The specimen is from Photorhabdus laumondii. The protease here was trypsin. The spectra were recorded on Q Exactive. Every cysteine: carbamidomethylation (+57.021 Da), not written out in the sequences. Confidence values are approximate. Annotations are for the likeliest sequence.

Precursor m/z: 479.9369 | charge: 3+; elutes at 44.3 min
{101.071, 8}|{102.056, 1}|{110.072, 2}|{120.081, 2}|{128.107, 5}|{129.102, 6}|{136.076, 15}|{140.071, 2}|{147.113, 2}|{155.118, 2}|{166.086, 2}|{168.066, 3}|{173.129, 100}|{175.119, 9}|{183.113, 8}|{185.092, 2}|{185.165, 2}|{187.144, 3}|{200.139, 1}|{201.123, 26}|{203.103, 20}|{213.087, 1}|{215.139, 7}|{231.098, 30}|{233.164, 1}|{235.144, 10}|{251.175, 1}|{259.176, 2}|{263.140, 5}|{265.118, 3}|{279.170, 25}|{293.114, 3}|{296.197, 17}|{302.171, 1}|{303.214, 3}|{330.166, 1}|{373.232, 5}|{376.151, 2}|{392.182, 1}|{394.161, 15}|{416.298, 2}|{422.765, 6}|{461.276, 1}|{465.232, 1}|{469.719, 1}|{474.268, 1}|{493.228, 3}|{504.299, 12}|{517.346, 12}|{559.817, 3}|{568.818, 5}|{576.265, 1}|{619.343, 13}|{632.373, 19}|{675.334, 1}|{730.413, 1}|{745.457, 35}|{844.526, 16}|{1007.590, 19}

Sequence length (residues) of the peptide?
A total of 12 residues.

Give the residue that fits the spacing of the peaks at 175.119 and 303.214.
The gap is 128.095, which matches lysine (K), residue mass 128.095.

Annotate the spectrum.
173.129 = a2 | 745.457 = y6 | 231.098 = internal-TE | 201.123 = b2 | 203.103 = internal-TE-CO | 1007.590 = y8 | 632.373 = y5 | 844.526 = y7 | 136.076 = imm(Y) | 394.161 = internal-TEY | 619.343 = y10^2+ | 504.299 = y8^2+ | 517.346 = y4 | 235.144 = internal-YV-CO | 175.119 = y1 | 183.113 = b2-H2O | 215.139 = internal-TI | 422.765 = y7^2+ | 373.232 = y6^2+ | 568.818 = y9^2+ | 263.140 = internal-YV | 493.228 = internal-VTEY | 559.817 = y9-H2O^2+ | 303.214 = y2 | 187.144 = internal-TI-CO | 293.114 = internal-EY | 265.118 = internal-EY-CO | 416.298 = y3 | 259.176 = y4^2+ | 376.151 = internal-TEY-H2O | 213.087 = internal-TE-H2O | 392.182 = internal-EYV | 102.056 = imm(E) | 200.139 = y3-NH3^2+ | 576.265 = b5-H2O | 330.166 = internal-VTE | 675.334 = b6-H2O | 302.171 = b3

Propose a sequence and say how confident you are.
TVTEYVLDTIKR
Confidence: 99%

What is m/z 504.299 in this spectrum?
For m/z 504.299, the assignment is y8^2+: the last 8 residues (YVLDTIKR), charge 2+.

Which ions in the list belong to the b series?
b2 and b3.

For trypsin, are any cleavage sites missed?
Cleavage did not occur after K11; the total is 1.